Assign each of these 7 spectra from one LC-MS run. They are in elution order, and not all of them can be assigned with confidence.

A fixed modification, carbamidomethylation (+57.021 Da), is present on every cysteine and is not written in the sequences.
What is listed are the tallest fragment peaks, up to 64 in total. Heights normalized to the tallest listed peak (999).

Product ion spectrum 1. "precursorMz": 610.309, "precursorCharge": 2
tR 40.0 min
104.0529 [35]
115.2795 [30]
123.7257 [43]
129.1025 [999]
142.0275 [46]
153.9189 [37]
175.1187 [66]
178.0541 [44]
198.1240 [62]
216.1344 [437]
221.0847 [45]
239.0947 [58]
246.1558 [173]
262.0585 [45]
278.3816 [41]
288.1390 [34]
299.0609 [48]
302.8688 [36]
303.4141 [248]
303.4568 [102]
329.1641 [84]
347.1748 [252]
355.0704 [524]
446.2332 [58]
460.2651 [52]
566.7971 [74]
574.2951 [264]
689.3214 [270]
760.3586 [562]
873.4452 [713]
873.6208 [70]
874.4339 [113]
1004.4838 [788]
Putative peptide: SKMLADQAEAR (99%)
Explained intensity: 59%; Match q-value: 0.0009; Protein match: Ribosomal protein L19 (Dvir\GJ22263, B4LL16)
Peaks accounted for: immonium M at 104.0529 | y1 at 175.1187 | b2-H2O at 198.1240 | b2 at 216.1344 | y2 at 246.1558 | b3-H2O at 329.1641 | b3 at 347.1748 | y4 at 446.2332 | y10(2+) at 566.7971 | y5 at 574.2951 | y6 at 689.3214 | y7 at 760.3586 | y8 at 873.4452 | y9 at 1004.4838

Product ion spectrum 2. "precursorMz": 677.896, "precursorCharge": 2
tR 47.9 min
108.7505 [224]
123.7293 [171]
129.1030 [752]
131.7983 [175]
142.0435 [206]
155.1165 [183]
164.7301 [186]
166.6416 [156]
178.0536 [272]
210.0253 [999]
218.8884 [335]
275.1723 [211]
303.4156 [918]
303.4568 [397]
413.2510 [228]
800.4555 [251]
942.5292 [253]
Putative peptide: KAAAAAAAAAAQLGAK (60%)
Peaks accounted for: y1-H2O at 129.1030 | y3 at 275.1723 | b5 at 413.2510 | y9 at 800.4555 | y11 at 942.5292

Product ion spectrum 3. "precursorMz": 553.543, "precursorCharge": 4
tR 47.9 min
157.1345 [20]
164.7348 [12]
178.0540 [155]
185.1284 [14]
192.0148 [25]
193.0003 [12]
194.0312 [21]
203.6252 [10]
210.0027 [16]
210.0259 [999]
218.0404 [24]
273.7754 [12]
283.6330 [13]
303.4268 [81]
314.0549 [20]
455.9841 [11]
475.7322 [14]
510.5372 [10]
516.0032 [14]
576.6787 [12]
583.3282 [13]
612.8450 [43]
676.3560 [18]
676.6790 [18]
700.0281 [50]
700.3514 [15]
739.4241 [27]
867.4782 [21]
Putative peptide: IAGGNDKQGFPMKQGVLTHGR (90%)
Explained intensity: 10%; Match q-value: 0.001; Protein match: 40S ribosomal protein S6 (Dvir\GJ15976, B4MAT3)
Peaks accounted for: a2 at 157.1345 | b2 at 185.1284 | y5 at 583.3282 | y19(3+) at 676.3560 | y20(3+) at 700.0281 | y7 at 739.4241 | y8 at 867.4782

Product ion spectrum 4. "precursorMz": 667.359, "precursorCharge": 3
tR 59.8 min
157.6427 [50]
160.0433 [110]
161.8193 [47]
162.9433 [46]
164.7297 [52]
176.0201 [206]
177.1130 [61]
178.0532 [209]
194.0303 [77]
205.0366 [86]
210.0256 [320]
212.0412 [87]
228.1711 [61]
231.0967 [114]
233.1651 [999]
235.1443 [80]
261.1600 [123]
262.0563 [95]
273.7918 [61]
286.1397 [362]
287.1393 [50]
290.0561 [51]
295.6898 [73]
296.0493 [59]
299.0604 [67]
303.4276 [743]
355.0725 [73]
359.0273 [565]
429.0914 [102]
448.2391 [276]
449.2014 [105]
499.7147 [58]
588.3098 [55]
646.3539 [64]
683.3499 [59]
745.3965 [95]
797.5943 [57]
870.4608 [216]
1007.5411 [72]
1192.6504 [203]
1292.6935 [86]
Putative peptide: FLDGLYVSEKTTVVKTEA (60%)
Peaks accounted for: a2 at 233.1651 | b2 at 261.1600 | internal LDG at 286.1397 | y4 at 448.2391 | internal DGLY at 449.2014 | y11-NH3(2+) at 588.3098 | y12(2+) at 646.3539 | y16(2+) at 870.4608 | y11 at 1192.6504

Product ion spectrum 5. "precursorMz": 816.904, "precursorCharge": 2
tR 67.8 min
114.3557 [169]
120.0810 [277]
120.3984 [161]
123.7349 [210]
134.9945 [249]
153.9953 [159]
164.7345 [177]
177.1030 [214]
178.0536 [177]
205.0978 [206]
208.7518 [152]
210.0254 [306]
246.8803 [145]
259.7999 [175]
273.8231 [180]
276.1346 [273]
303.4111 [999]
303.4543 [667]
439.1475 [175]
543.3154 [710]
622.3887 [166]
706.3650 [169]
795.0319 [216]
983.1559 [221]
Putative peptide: GFAFVEFEYPEVAK (90%)
Explained intensity: 28%; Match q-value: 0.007; Protein match: RRM domain-containing protein (Dvir\GJ23050, B4M178)
Peaks accounted for: immonium F at 120.0810 | a2 at 177.1030 | b2 at 205.0978 | b3 at 276.1346 | y5 at 543.3154 | y6 at 706.3650

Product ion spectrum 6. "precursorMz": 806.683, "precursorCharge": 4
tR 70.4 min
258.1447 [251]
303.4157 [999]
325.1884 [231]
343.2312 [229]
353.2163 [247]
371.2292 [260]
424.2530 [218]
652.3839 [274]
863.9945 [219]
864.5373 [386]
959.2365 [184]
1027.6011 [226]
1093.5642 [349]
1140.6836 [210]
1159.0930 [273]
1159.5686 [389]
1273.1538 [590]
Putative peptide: ISLGLPVGAVMNCADNTGAKNLYVIAVHGIR (60%)
Peaks accounted for: internal SLG at 258.1447 | internal PVGA at 325.1884 | a4 at 343.2312 | b4-H2O at 353.2163 | b4 at 371.2292 | y8-NH3(2+) at 424.2530 | y6 at 652.3839 | y8 at 864.5373 | y9 at 1027.6011 | y20(2+) at 1093.5642 | y10 at 1140.6836 | y21(2+) at 1159.0930

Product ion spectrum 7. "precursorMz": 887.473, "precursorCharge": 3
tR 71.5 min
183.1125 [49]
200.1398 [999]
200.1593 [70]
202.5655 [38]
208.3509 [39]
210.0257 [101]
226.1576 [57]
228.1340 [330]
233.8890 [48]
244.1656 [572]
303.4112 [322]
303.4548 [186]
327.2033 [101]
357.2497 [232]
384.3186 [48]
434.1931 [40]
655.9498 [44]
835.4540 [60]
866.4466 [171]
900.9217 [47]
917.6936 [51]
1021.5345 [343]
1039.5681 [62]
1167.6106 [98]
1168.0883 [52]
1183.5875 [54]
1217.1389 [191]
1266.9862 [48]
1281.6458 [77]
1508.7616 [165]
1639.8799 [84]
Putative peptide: NIVEAAAVRDISEASIWDTYVLPK (90%)
Explained intensity: 66%; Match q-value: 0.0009; Protein match: 40S ribosomal protein S26 (Dvir\GJ19840, B4LTB2)
Peaks accounted for: a2 at 200.1398 | b2 at 228.1340 | y2 at 244.1656 | b3 at 327.2033 | y3 at 357.2497 | y7 at 835.4540 | y8 at 1021.5345 | y21(2+) at 1167.6106 | y22(2+) at 1217.1389 | y13 at 1508.7616 | b16 at 1639.8799

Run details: The sample is from Drosophila virilis. The peptides come from proteins digested with trypsin. The instrument was Q Exactive HF, and the fragmentation method was HCD.